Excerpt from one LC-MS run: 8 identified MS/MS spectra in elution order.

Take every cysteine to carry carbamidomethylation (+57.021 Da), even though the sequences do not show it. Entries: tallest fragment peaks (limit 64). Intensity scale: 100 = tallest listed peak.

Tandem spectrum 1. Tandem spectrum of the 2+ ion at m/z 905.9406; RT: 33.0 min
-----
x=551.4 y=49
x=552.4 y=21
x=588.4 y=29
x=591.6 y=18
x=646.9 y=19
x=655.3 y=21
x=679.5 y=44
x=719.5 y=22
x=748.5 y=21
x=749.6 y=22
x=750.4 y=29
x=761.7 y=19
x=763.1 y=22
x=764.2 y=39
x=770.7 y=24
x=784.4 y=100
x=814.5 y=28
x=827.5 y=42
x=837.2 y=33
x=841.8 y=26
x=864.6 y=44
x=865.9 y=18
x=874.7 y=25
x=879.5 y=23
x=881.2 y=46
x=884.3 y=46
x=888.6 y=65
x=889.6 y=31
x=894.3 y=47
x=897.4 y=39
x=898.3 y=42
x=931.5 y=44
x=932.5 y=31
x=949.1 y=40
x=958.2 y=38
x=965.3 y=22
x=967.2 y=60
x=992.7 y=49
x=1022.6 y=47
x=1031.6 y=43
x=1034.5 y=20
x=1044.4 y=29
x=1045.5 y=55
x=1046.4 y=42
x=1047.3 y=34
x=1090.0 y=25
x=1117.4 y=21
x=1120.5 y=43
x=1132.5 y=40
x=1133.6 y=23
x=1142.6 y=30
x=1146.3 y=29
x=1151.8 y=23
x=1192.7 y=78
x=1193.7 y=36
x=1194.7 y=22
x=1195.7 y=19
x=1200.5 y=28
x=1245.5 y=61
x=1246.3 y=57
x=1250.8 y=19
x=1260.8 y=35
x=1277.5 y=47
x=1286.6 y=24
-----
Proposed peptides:
1. AGFNTEAQELAQTFQR (probable, 90%)
Formula: C78H119N23O27
Ions assigned:
551.4: y4
679.5: y5
750.4: y6
992.7: y8
1120.5: y9
1132.5: b11
1260.8: b12
897.4: p-H2O++
552.4: y4 iso1
1133.6: b11 iso1

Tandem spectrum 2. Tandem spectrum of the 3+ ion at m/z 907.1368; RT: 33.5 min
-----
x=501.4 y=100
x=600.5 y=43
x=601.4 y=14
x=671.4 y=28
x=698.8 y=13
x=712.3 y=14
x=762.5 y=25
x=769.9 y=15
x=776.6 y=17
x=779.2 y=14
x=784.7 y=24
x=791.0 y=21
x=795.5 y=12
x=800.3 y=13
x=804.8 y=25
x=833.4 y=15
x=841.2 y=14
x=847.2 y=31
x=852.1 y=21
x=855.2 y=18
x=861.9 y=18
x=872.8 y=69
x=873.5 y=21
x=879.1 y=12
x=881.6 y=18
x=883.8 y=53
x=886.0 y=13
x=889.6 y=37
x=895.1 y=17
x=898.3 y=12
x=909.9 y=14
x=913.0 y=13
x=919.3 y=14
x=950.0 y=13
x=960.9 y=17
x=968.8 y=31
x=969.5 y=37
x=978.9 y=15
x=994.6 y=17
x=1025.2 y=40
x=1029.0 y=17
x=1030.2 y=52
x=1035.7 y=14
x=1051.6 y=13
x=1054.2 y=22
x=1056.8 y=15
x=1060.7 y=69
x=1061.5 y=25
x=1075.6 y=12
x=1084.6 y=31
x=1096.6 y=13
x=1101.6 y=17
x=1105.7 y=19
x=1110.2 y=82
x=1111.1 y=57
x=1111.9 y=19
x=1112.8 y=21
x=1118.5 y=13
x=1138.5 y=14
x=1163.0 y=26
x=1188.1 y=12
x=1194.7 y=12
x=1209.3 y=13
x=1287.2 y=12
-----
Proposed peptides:
1. QELTEHNLVVEEWGGDVIAVPVSAK (probable, 90%)
Formula: C121H191N31O40
Ions assigned:
501.4: y5
600.5: y6
671.4: y7
784.7: y8
883.8: y9
1112.8: y12
779.2: y15++
804.8: b13++
861.9: b15++
919.3: b16++
968.8: b17++
1025.2: b18++
1110.2: b20++
1287.2: b24++ or y24-H2O++

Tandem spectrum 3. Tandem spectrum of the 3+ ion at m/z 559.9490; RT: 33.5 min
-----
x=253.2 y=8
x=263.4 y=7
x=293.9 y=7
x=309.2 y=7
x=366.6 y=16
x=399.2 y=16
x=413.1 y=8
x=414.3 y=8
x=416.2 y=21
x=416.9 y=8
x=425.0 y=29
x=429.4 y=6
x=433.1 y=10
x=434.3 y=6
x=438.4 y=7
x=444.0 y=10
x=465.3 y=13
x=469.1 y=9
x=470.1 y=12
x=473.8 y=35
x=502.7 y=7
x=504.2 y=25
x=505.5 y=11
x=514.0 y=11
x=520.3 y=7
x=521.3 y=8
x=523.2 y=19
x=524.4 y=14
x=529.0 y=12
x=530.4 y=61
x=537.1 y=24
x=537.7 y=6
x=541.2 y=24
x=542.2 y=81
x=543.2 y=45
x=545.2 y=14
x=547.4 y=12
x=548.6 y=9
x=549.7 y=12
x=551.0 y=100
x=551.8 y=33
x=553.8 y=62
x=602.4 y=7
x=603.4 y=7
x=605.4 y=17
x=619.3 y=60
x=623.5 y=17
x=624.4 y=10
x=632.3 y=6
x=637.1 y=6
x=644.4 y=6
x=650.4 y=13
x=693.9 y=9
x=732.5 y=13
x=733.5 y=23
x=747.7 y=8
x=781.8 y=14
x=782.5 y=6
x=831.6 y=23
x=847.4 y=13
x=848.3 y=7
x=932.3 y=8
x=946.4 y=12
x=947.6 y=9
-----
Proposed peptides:
1. YAGDLVLVDLDAEER (secure, 99%)
Formula: C73H116N18O27
Ions assigned:
433.1: y3
504.2: y4
619.3: y5
847.4: y7
693.9: y12++
520.3: b5
831.6: b8
623.5: b12++
366.6: b7++ or y6++
473.8: y8++ or b9++
530.4: y9++ or b10++
732.5: b7 or y6
946.4: y8 or b9
848.3: y7 iso1

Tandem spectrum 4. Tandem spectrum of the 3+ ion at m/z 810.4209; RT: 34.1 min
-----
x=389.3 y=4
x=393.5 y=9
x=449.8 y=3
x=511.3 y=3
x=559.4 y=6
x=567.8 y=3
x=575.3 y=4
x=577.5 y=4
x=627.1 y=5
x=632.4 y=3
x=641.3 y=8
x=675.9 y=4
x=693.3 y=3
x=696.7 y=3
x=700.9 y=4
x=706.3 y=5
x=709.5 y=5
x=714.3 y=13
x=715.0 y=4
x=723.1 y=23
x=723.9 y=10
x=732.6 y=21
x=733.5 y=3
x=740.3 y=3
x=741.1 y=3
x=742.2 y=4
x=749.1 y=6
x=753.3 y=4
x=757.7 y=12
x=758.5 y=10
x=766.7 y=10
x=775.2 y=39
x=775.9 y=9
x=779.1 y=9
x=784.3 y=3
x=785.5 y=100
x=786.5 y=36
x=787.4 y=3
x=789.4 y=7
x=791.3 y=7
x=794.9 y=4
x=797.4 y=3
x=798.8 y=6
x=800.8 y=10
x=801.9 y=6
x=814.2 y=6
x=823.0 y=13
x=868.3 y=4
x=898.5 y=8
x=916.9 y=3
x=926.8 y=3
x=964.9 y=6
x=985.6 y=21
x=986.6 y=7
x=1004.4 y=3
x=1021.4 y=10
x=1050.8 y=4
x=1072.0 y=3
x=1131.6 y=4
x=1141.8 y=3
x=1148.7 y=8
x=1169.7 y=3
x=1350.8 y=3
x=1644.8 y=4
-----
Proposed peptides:
1. FDNLHLQGDQLYSLPEGITLR (secure, 99%)
Formula: C109H169N29O34
Ions assigned:
389.3: y3
559.4: y5
785.5: y7
393.5: y7++
898.5: y8
449.8: y8++
985.6: y9
1148.7: y10
1141.8: y20++
740.3: b6
868.3: b7
641.3: b11++
723.1: b12++
766.7: b13++
1644.8: b14
823.0: b14++
1021.4: b18++
1131.6: y10-NH3
757.7: b13-H2O++
714.3: b12-H2O++ or b12-NH3++
786.5: y7 iso1
986.6: y9 iso1

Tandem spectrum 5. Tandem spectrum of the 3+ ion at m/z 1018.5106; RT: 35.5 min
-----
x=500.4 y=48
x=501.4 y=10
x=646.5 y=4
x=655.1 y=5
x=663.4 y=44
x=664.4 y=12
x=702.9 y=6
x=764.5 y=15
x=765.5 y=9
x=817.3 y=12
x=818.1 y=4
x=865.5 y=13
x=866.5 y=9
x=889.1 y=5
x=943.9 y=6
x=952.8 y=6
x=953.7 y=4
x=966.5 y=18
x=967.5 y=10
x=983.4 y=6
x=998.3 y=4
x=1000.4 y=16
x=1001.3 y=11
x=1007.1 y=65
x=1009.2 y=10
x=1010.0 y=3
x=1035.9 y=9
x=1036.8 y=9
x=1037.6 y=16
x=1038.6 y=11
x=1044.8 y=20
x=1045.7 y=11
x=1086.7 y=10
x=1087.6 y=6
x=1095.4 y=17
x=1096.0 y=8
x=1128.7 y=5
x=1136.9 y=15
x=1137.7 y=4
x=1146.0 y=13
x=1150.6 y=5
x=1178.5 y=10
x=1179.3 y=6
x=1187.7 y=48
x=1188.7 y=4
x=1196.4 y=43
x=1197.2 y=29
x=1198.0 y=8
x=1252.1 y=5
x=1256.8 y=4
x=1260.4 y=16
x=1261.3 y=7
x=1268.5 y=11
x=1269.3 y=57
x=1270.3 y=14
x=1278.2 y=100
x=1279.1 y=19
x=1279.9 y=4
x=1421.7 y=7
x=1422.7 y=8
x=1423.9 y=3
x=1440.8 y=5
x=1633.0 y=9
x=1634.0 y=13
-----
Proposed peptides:
1. RLDQVYDMADTLPLGSGALATTTYPLDR (probable, 90%)
Formula: C133H213N35O45S
Ions assigned:
500.4: y4
663.4: y5
764.5: y6
865.5: y7
966.5: y8
1037.6: y9
1150.6: y10
1422.7: y14
1633.0: y16
817.3: y16++
1421.7: b12
952.8: b18++
1009.2: b19++
1044.8: b20++
1095.4: b21++
1146.0: b22++
1196.4: b23++
501.4: y4 iso1
664.4: y5 iso1
765.5: y6 iso1
866.5: y7 iso1
967.5: y8 iso1
1038.6: y9 iso1
1423.9: y14 iso1

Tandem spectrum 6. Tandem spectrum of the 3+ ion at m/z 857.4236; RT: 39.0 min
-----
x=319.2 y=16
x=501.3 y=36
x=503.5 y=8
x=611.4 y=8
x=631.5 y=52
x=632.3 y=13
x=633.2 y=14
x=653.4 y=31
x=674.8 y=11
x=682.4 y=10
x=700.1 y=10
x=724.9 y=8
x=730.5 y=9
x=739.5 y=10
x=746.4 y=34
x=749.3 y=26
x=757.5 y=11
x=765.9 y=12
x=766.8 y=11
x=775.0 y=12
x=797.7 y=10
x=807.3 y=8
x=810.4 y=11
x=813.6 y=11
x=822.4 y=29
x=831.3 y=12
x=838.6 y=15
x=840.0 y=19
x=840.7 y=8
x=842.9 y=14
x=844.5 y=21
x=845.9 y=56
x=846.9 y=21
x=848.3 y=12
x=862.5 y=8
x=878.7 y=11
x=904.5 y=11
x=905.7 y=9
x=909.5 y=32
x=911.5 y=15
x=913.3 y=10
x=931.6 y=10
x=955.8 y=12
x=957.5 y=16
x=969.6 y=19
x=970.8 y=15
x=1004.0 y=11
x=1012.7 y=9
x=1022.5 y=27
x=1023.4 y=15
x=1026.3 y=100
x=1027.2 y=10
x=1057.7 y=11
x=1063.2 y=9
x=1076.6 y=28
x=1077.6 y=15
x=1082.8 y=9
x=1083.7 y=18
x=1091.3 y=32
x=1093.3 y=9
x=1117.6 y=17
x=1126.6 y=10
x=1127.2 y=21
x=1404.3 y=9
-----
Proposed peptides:
1. GFDVQTTIDTGLQTALYDQLAGDK (secure, 99%)
Formula: C112H176N28O41
Ions assigned:
319.2: y3
631.5: y6
746.4: y7
909.5: y8
1022.5: y9
797.7: y15++
911.5: y17++
1012.7: y19++
749.3: b7
862.5: b8
739.5: b14++
775.0: b15++
1091.3: b20++
844.5: b8-H2O
730.5: b14-H2O++
765.9: b15-H2O++
822.4: b16-H2O++
1076.6: y20++ or y10-NH3
632.3: y6 iso1
1023.4: y9 iso1

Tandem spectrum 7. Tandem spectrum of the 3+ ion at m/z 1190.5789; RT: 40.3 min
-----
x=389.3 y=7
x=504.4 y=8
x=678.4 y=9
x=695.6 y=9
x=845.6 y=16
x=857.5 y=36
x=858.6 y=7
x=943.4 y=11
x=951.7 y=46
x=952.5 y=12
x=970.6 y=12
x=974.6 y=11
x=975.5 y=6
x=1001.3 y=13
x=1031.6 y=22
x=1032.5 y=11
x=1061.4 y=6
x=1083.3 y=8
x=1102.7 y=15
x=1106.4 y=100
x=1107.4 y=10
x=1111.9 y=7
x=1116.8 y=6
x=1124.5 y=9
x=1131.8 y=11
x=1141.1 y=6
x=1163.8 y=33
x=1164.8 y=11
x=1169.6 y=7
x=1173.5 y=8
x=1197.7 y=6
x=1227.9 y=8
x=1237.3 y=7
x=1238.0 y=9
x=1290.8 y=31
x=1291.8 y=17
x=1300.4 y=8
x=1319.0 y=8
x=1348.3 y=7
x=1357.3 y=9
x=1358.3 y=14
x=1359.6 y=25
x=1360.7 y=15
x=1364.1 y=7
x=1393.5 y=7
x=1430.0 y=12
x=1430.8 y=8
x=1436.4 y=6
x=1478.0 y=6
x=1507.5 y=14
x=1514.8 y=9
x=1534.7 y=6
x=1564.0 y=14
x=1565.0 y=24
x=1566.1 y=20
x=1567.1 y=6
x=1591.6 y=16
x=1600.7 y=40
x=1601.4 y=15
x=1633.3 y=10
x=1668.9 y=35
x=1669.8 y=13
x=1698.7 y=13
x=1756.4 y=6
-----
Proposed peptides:
1. AEGIADDDM[Oxidation]YFDPLVKPISSVTSAGEEVLDTIR (secure, 99%)
Formula: C155H245N37O57S
Ions assigned:
389.3: y3
504.4: y4
845.6: y7
974.6: y8
1031.6: y9
1102.7: y10
1290.8: y12
695.6: y13++
1564.0: y15
951.7: y18++
1001.3: y19++
1106.4: y21++
1163.8: y22++
1237.3: y23++
1319.0: y24++
1507.5: y27++
1565.0: y28++
1600.7: y29++
1359.6: b12
1668.9: b15
1698.7: b32++
1131.8: b21-H2O++
1591.6: b30++ or y29-H2O++
975.5: y8 iso1
1032.5: y9 iso1
1291.8: y12 iso1
1360.7: b12 iso1
1669.8: b15 iso1

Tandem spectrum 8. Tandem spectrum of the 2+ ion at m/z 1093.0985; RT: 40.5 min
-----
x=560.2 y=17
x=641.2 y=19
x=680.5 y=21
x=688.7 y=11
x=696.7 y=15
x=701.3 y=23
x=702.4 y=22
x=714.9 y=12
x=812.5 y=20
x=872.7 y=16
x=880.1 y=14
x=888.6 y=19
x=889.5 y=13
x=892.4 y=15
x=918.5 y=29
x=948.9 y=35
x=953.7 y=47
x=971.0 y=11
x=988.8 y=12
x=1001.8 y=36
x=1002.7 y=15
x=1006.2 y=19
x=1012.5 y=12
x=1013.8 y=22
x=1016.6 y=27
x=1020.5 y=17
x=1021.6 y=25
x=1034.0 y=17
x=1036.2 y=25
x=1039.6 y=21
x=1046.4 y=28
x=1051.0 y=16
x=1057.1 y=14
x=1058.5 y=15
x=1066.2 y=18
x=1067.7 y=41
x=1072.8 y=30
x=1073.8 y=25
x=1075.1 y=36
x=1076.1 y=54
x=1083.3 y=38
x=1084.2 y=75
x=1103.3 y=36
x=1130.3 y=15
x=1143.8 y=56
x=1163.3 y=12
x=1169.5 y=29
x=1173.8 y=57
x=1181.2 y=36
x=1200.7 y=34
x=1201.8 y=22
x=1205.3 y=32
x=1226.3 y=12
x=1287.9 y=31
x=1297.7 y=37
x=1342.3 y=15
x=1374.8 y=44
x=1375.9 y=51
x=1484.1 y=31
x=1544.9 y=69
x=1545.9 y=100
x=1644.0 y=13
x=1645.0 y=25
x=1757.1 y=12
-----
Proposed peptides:
1. EEGLLVGISSGAALWAATQLAK (secure, 99%)
Formula: C98H161N25O31
Ions assigned:
560.2: y5
888.6: y8
1001.8: y9
1072.8: y10
1143.8: y11
1200.7: y12
1287.9: y13
1374.8: y14
1544.9: y16
1644.0: y17
1757.1: y18
641.2: b6
1297.7: b14
1484.1: b15
680.5: b7-H2O
1084.2: p-H2O++
889.5: y8 iso1
1002.7: y9 iso1
1073.8: y10 iso1
1201.8: y12 iso1

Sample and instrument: Source organism: Eubacterium limosum. Proteome of Eubacterium limosum grown on gamma-butyrobetaine to identify enzymes for its demethylation. Four biological replicate cultures were analyzed; comparison to lactate-grown cells comes from earlier datasets. The sample: strain: ATCC 8486; genome: CP019962.1; material: cells; treatment: gamma-butyrobetaine as growth substrate; dose: 50 mM; medium: defined anaerobic low salt medium. The protein sample was treated with trypsin for digestion. Analysis was carried out on Orbitrap Fusion. Fragments were measured at unit resolution, so match them within 0.5 m/z.